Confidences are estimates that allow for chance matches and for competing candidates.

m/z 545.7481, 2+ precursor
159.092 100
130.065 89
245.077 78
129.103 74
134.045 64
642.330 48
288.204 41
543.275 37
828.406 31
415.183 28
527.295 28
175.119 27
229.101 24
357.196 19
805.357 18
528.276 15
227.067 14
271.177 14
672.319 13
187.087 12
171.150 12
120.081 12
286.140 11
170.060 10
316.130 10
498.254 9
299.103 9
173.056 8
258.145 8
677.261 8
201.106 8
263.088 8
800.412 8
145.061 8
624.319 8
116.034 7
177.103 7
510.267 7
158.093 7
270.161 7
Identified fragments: 159.092 = imm. W | 245.077 = y2-H2O | 134.045 = y1 | 642.330 = b6 | 543.275 = KPMW internal | 828.406 = b7 | 415.183 = PMW internal | 229.101 = PM internal | 357.196 = KPM internal | 805.357 = y6 | 286.140 = b3 | 316.130 = WE internal | 173.056 = b2 | 258.145 = a3 | 677.261 = y5 | 201.106 = PM-CO internal | 263.088 = y2 | 800.412 = a7 | 145.061 = a2 | 624.319 = b6-H2O | 116.034 = y1-H2O
First choice: DGIKPMWED (confident)
Calculated monoisotopic mass: 1089.4801 Da
Mass error: +1.4 ppm
Matched intensity: 57%
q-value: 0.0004
Protein: Eukaryotic translation initiation factor 4E family member 1c isoform X1 (eif4e1c, A0AC58H109)
Measured neutral mass: 1089.482 Da
Peptide ends: one end was not made by the enzyme

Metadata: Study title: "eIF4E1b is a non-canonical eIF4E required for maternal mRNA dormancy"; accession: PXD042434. Sample source (organism): Danio rerio. The enzyme used for digestion was trypsin. Ions fragmented via HCD.